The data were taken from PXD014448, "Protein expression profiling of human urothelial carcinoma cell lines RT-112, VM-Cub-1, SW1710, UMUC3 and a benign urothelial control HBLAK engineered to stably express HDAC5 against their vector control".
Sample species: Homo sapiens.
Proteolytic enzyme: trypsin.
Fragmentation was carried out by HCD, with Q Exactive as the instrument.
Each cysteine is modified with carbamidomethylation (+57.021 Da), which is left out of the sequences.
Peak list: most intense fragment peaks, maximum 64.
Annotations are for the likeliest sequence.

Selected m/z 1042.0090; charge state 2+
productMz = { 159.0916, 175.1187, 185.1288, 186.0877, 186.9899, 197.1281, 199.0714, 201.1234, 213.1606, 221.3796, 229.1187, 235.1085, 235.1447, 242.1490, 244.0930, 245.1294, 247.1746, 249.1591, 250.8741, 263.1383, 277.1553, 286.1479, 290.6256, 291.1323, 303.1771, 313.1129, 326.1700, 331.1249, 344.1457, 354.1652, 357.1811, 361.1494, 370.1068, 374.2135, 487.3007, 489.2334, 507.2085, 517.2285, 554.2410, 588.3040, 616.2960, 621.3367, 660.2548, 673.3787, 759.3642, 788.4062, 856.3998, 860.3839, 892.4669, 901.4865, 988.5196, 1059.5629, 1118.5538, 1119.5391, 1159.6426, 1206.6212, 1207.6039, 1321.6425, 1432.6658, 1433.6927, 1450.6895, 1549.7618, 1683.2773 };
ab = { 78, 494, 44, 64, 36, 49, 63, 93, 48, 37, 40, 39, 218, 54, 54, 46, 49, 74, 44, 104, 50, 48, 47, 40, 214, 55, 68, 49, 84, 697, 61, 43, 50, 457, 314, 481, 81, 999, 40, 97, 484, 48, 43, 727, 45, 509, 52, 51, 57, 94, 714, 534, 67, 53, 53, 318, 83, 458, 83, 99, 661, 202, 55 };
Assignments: 159.09 immonium W, 175.12 y1+, 185.13 internal LA, 201.12 internal SI, 229.12 internal VE, 235.14 internal YV-CO, 249.16 internal LY-CO, 263.14 internal YV, 277.16 internal LY, 286.15 y2-NH3+, 303.18 y2+, 344.15 internal VED, 354.17 b3-NH3+, 357.18 y3-NH3+, 374.21 y3+, 487.30 y4+, 507.21 internal YVED, 517.23 b4-NH3+, 616.30 b5-NH3+, 673.38 y5+, 788.41 y6+, 901.49 y7+, 988.52 y8+, 1059.56 y9+, 1206.62 y10+, 1321.64 y11+, 1432.67 y12-H2O+, 1450.69 y12+, 1549.76 y13+
Plausible peptides:
1. QELYVEDFASIDWLAQR [0.98]
Modified residues: none; Calculated mass: 2082.0058 Da; Share of listed intensity explained: 80%; Bonds covered: 13 of 16; Protein match: Lanosterol synthase (LSS, P48449); Position in protein: 261-277; Neutral mass: 2082.003 Da